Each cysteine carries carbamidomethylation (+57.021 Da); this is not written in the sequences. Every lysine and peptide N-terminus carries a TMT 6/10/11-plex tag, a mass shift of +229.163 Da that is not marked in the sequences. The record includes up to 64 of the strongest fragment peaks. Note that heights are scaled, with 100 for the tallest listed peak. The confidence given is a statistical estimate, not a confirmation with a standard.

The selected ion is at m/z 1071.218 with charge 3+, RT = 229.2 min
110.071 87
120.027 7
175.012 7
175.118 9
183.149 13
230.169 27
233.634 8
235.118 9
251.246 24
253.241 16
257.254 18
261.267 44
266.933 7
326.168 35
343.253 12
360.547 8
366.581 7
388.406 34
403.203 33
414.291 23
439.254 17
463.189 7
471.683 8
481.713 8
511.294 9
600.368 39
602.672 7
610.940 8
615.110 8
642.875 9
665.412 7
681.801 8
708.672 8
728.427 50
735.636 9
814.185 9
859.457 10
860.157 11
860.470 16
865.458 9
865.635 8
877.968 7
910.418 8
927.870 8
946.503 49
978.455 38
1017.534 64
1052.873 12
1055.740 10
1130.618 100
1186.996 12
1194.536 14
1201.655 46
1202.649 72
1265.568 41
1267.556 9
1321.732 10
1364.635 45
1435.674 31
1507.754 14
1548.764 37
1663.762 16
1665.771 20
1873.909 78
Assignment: LAWQMSALAHPLDIAVATDAELFDNNR
Est. probability: 0.99
Formula: C140[13C]4H224N37[15N]O43S | Theoretical neutral mass: 3210.6335 Da | Explained intensity: 62% | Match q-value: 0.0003 | Protein match: Mitochondria-eating protein (MGAL_10B062351, A0A8B6E895) | Protein positions: 445-471 | Taxon: Mytilus galloprovincialis | Measured neutral mass: 3210.632 Da
Marked peaks: 110.071 = immonium H; 175.118 = y1; 230.169 = whole tag; 235.118 = internal HP; 326.168 = internal PLD; 343.253 = b1; 403.203 = y3; 414.291 = b2; 439.254 = internal PLDI; 600.368 = b3; 728.427 = b4; 859.457 = b5; 946.503 = b6; 978.455 = y8; 1017.534 = b7; 1130.618 = b8; 1194.536 = y10; 1201.655 = b9; 1265.568 = y11; 1364.635 = y12; 1435.674 = y13; 1548.764 = y14; 1873.909 = y17

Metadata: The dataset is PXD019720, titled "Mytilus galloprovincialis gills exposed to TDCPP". Source species: Mytilus galloprovincialis. Recorded for this sample: run type: fraction series; material: gills; mixed conditions: control, solvent control (acetone) and TDCPP 10 µg/L at 7 and 28 days; extract: high pH reversed-phase peptide fraction; fraction: fraction 8. Digestion enzyme: trypsin. Instrument of acquisition: LTQ Orbitrap Elite.